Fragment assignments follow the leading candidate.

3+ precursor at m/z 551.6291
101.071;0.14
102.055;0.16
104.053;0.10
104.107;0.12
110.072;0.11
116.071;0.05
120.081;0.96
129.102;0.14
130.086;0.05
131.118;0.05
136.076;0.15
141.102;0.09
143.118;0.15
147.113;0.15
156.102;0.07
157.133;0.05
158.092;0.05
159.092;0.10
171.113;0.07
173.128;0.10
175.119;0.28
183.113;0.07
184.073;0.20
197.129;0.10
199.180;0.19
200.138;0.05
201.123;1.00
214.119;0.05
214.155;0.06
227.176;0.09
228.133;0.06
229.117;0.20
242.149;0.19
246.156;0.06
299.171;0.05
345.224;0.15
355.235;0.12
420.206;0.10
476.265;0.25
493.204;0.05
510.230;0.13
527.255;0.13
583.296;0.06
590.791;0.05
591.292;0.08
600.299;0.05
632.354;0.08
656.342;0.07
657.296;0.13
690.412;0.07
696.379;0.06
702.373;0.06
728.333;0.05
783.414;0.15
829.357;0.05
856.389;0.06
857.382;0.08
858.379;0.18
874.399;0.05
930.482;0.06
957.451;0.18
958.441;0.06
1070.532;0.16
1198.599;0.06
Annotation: {"201.123": "a2", "229.117": "b2", "858.379": "y8", "957.451": "y9", "1070.532": "y10", "147.113": "y1", "129.102": "y1-H2O", "101.071": "immonium Q", "527.255": "y10-NH3++", "355.235": "int(ILQ)", "420.206": "y4", "591.292": "y11-NH3++", "656.342": "y12++", "1198.599": "y11", "590.791": "y11-H2O++", "130.086": "y1-NH3"}
Best hit: DIILQIVSSEITGDK, carrying a sodium ion in place of a proton (+21.982 Da) at an undetermined site 0.90

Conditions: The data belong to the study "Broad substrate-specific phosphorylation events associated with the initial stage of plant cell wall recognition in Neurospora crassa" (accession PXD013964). Organism(s): Neurospora crassa. Experimental condition: strain: FGSC 2489; genotype: wild type; medium: Vogel's salts, pre-grown on 2% sucrose; treatment: glucomannodextrins; dose: 2 mM; time: 2 minute. The enzyme used for digestion was trypsin. Tandem mass spectra were obtained on Q Exactive.